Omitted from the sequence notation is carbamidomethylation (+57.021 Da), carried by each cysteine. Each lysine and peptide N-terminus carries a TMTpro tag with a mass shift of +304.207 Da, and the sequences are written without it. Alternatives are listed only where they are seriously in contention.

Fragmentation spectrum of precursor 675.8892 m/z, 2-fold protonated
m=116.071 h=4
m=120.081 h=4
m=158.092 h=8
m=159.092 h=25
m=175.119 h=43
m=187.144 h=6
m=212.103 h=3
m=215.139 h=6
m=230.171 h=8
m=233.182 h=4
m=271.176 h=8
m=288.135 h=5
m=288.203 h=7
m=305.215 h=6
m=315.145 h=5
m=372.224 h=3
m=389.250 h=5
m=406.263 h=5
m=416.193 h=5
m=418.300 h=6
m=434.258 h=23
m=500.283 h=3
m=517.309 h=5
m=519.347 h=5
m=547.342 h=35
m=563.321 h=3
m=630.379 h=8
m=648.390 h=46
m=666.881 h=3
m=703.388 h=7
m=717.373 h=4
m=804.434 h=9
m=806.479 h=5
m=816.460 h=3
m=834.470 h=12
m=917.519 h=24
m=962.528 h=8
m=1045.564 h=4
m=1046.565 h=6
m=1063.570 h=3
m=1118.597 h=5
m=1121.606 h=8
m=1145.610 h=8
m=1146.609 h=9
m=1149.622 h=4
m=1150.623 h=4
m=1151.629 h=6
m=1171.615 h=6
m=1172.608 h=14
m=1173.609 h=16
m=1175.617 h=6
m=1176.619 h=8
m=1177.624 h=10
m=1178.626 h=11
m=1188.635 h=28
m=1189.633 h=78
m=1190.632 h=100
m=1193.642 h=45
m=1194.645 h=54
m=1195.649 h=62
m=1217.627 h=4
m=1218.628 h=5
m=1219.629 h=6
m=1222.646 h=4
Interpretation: EITWQTLR 99%
Calculated monoisotopic mass: 1349.7628 Da
Matched intensity: 36%
Cleavages seen: 7 of 7
Protein: Bridge-like lipid transfer protein family member 3A (BLTP3A, Q6BDS2)
Residues: 182-189
Species: Homo sapiens
Residues whose order the peaks leave open: none
Annotated peaks:
  648.390 b3
  175.119 y1
  547.342 b2
  159.092 imm W
  917.519 y7
  434.258 b1
  834.470 b4
  804.434 y6
  158.092 y1-17
  271.176 y2-17
  962.528 b5
  630.379 b3-18
  703.388 y5
  288.203 y2
  305.215 tag ion
  519.347 a2
  389.250 y3
  406.263 a1
  517.309 y4
  416.193 TWQ internal
  1045.564 b6-18
  372.224 y3-17
  816.460 b4-18
  1063.570 b6
  666.881 p-18^2
  500.283 y4-17

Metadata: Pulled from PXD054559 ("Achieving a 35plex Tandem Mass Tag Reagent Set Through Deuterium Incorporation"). Sampled organism(s): Homo sapiens. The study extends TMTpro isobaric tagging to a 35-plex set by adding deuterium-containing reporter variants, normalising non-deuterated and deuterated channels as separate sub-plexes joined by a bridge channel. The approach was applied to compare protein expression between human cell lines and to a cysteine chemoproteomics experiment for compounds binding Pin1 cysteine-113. Conditions of this sample: material: cells. Cleaved with trypsin. How were the ions fragmented? By HCD.